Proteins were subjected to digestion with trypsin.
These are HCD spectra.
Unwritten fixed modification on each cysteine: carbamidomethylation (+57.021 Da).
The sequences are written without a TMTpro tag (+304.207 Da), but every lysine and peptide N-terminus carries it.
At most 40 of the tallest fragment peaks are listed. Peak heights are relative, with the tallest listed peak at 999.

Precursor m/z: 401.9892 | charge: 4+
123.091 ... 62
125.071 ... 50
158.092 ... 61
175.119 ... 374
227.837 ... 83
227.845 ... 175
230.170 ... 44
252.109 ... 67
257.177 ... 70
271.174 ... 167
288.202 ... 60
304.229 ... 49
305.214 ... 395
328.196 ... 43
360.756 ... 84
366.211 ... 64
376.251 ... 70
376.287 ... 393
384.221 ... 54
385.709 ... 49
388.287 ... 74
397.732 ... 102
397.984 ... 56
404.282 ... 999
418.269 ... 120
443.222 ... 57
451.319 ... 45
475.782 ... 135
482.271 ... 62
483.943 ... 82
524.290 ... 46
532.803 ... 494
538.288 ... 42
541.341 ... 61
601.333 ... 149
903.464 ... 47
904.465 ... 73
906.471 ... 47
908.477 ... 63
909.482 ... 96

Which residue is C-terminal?
That is arginine (R).

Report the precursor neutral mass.
Result 1603.928 Da; calc: (m/z − 1.00728) × 4.

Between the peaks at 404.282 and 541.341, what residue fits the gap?
Peak-to-peak difference 137.059; matches histidine (H), residue mass 137.059.

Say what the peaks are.
y1 (175.119), y2 (288.202), y3++ (360.756), y4++ (418.269), y5++ (475.782), y6++ (532.803), y7++ (601.333), b1 (404.282), b2 (541.341), b2++ (271.174), b3++ (328.196), b4++ (385.709), b5++ (443.222), y1-NH3 (158.092), y6-NH3++ (524.290), a1 (376.287), precursor-NH3++++ (397.732), int(HN) (252.109), intact tag (305.214), precursor-NH3++++ 13C (397.984)

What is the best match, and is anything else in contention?
VHNDDKLR (0.99)

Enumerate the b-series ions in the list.
b1, b2, b3, b4 and b5.

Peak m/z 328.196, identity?
What appears at m/z 328.196 is b3++, namely the first 3 residues (VHN), charge 2+.

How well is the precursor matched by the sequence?
The theoretical m/z is 401.9896, which gives an error of -0.9 ppm.

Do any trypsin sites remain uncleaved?
Cleavage did not occur after K6; the total is 1.